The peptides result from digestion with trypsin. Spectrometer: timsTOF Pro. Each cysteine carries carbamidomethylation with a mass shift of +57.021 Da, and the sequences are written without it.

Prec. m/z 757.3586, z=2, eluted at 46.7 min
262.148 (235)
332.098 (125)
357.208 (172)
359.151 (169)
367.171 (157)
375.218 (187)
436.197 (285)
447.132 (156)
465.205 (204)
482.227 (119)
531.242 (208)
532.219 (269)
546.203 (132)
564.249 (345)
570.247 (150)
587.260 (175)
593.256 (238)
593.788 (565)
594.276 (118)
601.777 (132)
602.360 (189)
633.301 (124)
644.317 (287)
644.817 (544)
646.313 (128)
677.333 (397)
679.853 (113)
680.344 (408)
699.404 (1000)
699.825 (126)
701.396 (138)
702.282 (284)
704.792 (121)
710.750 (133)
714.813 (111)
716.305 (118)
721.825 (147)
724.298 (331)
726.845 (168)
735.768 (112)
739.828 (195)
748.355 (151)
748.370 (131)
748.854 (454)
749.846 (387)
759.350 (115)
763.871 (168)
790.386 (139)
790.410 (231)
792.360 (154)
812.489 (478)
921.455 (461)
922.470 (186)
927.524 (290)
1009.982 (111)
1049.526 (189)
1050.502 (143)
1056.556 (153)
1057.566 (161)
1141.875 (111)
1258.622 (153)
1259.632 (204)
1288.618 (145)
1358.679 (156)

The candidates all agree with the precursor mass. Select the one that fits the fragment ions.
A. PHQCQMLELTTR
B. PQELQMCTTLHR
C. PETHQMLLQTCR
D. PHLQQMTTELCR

C. Matched b and y fragment ions: 0 for A, 2 for B, 11 for C and 0 for D.

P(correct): 0.99
Interpreted peaks: [(367.171, "int. THQ"), (436.197, "y3"), (465.205, "b4"), (531.242, "b9-NH3++"), (564.249, "y4"), (593.256, "b5"), (593.788, "y9++"), (644.317, "y10++"), (677.333, "y5"), (699.825, "y11-H2O++"), (724.298, "b6"), (748.355, "parent-H2O++"), (748.854, "parent-NH3++"), (790.410, "y6"), (921.455, "y7"), (1049.526, "y8")]